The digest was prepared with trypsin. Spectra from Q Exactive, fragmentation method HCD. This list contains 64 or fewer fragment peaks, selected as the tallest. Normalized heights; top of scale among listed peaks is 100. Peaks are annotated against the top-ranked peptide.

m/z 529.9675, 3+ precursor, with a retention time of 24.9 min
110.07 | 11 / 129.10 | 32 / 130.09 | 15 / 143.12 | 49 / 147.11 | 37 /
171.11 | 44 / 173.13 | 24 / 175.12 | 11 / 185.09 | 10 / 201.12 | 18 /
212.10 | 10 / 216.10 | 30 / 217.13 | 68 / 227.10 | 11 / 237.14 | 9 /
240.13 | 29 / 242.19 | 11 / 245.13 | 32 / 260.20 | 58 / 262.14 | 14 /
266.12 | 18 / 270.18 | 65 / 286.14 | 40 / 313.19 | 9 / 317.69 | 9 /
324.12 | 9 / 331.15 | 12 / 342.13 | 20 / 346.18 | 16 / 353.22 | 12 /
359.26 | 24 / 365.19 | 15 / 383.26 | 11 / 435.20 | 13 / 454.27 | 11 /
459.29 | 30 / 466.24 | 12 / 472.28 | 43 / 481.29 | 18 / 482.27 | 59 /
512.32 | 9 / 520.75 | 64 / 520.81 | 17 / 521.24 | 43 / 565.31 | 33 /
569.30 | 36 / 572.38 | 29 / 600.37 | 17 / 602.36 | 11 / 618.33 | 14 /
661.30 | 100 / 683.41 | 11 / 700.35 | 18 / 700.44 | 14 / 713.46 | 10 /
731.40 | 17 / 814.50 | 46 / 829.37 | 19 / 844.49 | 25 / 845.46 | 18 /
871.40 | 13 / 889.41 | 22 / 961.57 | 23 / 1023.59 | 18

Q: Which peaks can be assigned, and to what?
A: 147.11 y(1) +K | 260.20 y(2) +I | 459.29 y(4) +AQ | 572.38 y(5) +I | 1023.59 y(9) | 201.12 b(2) +VT | 565.31 b(5) +VHQ | 129.10 y(1)-H2O | 130.09 y(1)-NH3 | 242.19 y(2)-H2O | 683.41 y(6)-NH3 | 173.13 a(2) | 110.07 imm H

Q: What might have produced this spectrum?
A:
1) VTVHQPPEQIAQIK [secure, 99%]

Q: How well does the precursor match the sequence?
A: With a calculated m/z of 529.9666, the error comes to +1.7 ppm.